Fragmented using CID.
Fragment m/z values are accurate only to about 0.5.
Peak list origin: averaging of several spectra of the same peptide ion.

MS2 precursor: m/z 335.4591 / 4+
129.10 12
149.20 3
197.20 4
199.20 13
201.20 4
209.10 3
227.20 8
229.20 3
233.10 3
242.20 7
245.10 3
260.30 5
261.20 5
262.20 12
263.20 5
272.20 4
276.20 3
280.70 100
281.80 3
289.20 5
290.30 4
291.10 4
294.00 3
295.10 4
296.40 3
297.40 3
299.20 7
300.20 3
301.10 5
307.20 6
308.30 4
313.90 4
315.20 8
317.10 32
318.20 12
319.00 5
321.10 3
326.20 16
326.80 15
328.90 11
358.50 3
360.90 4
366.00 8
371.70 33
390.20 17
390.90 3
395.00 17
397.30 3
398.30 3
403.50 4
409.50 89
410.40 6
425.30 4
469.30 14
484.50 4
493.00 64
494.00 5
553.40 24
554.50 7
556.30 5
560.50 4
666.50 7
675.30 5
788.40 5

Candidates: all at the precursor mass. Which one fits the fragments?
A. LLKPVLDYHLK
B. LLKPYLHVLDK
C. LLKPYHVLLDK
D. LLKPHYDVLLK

The answer is A. Count the b and y ions that match: 19 for A, 11 for B, 12 for C and 13 for D.

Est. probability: 0.99
What each peak is: [(129.10, "y1-H2O"), (199.20, "a2 or y3^2+"), (227.20, "b2"), (260.30, "y2"), (280.70, "y4^2+"), (371.70, "y9^3+"), (390.20, "b7^2+"), (395.00, "y6^2+"), (397.30, "y3"), (409.50, "y10^3+"), (493.00, "y8^2+"), (675.30, "y5"), (788.40, "y6")]